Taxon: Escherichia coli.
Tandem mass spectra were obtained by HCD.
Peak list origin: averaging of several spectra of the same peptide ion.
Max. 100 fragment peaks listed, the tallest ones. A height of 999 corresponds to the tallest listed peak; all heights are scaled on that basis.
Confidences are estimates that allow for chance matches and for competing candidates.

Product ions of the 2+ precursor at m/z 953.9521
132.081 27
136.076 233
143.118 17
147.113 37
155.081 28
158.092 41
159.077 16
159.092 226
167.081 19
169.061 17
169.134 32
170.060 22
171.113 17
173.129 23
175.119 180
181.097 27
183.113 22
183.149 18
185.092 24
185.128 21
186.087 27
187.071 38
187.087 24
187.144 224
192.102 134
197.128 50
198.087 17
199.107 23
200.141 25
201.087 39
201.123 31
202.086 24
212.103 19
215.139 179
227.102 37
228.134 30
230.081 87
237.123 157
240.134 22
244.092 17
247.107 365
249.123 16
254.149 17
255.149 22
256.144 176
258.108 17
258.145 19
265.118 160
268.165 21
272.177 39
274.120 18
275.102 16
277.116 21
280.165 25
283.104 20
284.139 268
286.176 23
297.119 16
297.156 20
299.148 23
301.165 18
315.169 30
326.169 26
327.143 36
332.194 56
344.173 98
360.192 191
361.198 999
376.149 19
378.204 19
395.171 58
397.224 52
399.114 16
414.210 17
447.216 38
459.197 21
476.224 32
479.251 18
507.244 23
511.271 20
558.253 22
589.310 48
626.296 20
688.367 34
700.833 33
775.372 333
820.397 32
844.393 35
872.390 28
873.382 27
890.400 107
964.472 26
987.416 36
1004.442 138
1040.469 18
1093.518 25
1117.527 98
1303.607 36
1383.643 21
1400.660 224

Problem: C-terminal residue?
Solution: R (arginine).

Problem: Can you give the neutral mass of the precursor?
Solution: Using (m/z − 1.00728) × 2, the mass is 1905.890 Da.

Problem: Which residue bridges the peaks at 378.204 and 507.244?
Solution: The residue mass of glutamate (E) is 129.043, which matches the gap of 129.040.

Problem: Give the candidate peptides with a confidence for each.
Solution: YTLEPWLNN[Deamidated]GELDWR
How sure: high, 99%
Other contenders: none found

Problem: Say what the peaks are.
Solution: 136.076 [Imm-Y]; 158.092 [y1-NH3]; 159.077 [internal GE-CO]; 159.092 [Imm-W]; 169.061 [internal GE-H2O]; 175.119 [y1]; 187.071 [internal GE]; 187.144 [internal TL-CO]; 197.128 [internal TL-H2O]; 199.107 [internal EP-CO]; 200.141 [internal LN-CO]; 202.086 [internal NN[Deamidated]-CO]; 215.139 [internal TL]; 227.102 [internal EP]; 228.134 [internal LN]; 230.081 [internal NN[Deamidated]]; 237.123 [a2]; 247.107 [b2-H2O]; 256.144 [internal PW-CO]; 265.118 [b2]; 284.139 [internal PW]; 344.173 [y2-NH3]; 360.192 [b3-H2O]; 361.198 [y2]; 378.204 [b3]; 397.224 [internal PWL]; 414.210 [internal WLN]; 459.197 [y3-NH3]; 476.224 [y3]; 479.251 [a4]; 507.244 [b4]; 511.271 [internal PWLN]; 589.310 [y4]; 626.296 [internal PWLNN[Deamidated]]; 700.833 [y11++]; 775.372 [y6]; 873.382 [y7-NH3]; 890.400 [y7]; 987.416 [y8-NH3]; 1004.442 [y8]; 1117.527 [y9]; 1303.607 [y10]; 1383.643 [y11-NH3]; 1400.660 [y11]